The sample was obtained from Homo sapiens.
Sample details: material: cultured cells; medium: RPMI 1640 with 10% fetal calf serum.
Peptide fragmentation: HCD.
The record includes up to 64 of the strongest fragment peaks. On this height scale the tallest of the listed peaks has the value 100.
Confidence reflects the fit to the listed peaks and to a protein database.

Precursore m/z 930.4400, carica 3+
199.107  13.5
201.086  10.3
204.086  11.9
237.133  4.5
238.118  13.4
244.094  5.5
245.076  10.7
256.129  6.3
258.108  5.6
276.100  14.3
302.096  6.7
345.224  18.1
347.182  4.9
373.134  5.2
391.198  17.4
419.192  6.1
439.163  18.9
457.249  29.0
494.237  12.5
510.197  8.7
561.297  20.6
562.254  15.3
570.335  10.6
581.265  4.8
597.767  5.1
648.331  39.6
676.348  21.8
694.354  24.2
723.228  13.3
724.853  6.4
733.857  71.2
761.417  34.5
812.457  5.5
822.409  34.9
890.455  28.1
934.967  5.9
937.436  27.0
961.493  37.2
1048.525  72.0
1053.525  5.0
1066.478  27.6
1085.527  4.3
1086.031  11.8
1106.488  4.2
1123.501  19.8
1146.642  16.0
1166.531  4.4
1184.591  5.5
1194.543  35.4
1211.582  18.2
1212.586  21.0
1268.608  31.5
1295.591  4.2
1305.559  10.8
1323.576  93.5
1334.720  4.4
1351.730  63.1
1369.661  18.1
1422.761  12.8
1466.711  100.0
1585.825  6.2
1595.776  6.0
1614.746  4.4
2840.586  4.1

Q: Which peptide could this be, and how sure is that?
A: HVQESLQDEGAEPTGYSAELSSEGIR
P(correct): 0.90

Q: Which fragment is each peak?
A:
mz,ion
345.224,y3
561.297,y5
648.331,y6
761.417,y7
890.455,y8
961.493,y9
1048.525,y10
1211.582,y11
1268.608,y12
1369.661,y13
1466.711,y14
733.857,y14^2
237.133,b2
494.237,b4
581.265,b5
694.354,b6
822.409,b7
937.436,b8
1066.478,b9
1123.501,b10
562.254,b10^2
1194.543,b11
597.767,b11^2
1323.576,b12
724.853,y14-H2O^2
347.182,b3-H2O
676.348,b6-H2O
1305.559,b12-H2O
1295.591,a12
199.107,internal-PT
201.086,internal-AE
238.118,internal-PTG-H2O
244.094,internal-QD
245.076,internal-DE
256.129,internal-PTG
258.108,internal-QE
302.096,internal-DEG
373.134,internal-QDE
419.192,internal-PTGY
1212.586,y11 iso1